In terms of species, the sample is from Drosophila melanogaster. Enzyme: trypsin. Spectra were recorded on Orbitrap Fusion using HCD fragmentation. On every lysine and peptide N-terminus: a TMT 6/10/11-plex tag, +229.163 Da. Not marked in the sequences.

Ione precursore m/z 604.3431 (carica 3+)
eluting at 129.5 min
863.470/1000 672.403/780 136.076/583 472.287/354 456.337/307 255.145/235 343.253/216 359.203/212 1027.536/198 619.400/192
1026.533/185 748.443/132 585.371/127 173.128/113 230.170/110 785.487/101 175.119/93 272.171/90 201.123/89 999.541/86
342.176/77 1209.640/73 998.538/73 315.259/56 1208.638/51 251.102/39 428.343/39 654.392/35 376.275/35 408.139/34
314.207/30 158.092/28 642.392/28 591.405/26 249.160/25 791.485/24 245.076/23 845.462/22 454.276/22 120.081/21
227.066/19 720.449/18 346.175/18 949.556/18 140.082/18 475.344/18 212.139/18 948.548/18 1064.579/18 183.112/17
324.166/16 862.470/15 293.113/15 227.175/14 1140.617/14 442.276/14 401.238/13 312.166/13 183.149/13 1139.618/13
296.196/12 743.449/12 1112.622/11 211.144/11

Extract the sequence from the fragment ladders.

Neutral mass 1810.007 Da (precursor m/z 604.3431, 3+).

The y-ion series, read from the C-terminus, with a start of 19.018 (water plus a proton):
y1 175.119: +156.101 = R
y2 272.171: +97.052 = P
y3 359.203: +87.032 = S
y4 472.287: +113.084 = L/I
y5 585.371: +113.084 = L/I
y6 672.403: +87.032 = S
y7 785.487: +113.084 = L/I
y8 948.548: +163.061 = Y
Gap between the last y ion and the whole peptide (MH+): 862.47 = an open gap

Start at 1.007 (a proton) and follow the b series from the N-terminus:
b1 343.253: +342.246 = L/I with the terminal +229.16
b2 456.337: +113.084 = L/I
b3 619.400: +163.063 = Y
b4 748.443: +129.043 = E
b5 863.470: +115.027 = D
b6 1026.533: +163.063 = Y
b7 1139.618: +113.085 = L/I

The sequence assigned to this spectrum is LIYEDYISILSPR, and its computed mass is 1810.008 Da. These steps cannot tell L from I.

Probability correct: 99%
Matched peaks: {"y1": 175.12, "y2": 272.17, "y3": 359.20, "y4": 472.29, "y5": 585.37, "y6": 672.40, "y7": 785.49, "y8": 948.55, "b1": 343.25, "b2": 456.34, "b3": 619.40, "b4": 748.44, "b5": 863.47, "b6": 1026.53, "b7": 1139.62, "y1-NH3": 158.09, "y2-NH3": 255.15, "y3-NH3": 342.18, "y4-H2O": 454.28, "y6-H2O": 654.39, "b5-H2O": 845.46, "b8-H2O": 1208.64, "a1": 315.26, "a2": 428.34, "a3": 591.41, "a4": 720.45, "a6": 998.54, "int(IS-CO)": 173.13, "int(IS-H2O)": 183.11, "int(IS)": 201.12, "int(ED-H2O)": 227.07, "int(IL)": 227.18, "int(ED)": 245.08, "int(YE)": 293.11, "int(ISI-H2O)": 296.20, "int(ISI)": 314.21, "int(SILS)": 401.24, "int(YED)": 408.14, "immonium Y": 136.08, "whole tag": 230.17, "y8 M+1": 949.56, "a6 M+1": 999.54, "b6 M+1": 1027.54, "b7 M+1": 1140.62, "b8-H2O M+1": 1209.64}